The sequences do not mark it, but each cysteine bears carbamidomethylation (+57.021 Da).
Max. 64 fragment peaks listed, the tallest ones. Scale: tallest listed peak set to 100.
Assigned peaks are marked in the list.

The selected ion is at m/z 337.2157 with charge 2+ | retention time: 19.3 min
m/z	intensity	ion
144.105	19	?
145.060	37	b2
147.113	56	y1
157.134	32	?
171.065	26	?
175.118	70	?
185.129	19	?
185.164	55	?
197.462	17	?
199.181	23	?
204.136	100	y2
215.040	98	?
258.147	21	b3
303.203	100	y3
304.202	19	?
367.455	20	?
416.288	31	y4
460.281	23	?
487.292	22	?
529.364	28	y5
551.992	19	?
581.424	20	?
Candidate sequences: {"SGLIVGK": 0.99}
Modifications: none
Molecular formula: C30H56N8O9
Mass error: -0.3 ppm
Share of listed intensity explained: 44%
From protein: Serine hydroxymethyltransferase 1 (glyA1, P9WGI9)
Location: 246-252
Precursor neutral mass: 672.417 Da
Order not fixed by the main ion series: S1-G2

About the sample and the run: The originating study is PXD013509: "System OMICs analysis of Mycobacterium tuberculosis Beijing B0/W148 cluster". The biological source of the sample is Mycobacterium tuberculosis. Cells grown statically in Middlebrook 7H9 with OADC, bead-beating lysis, SDS/DTT, 1D SDS-PAGE, in-gel trypsin digestion (fractionated or total load), C18 cleanup; nano-LC C18 with Q Exactive HF, data-dependent top-25 HCD. Sample conditions: material: cells; medium: Middlebrook 7H9 with OADC; extract: whole-cell lysate, in-gel trypsin digest. Digestion was done with trypsin.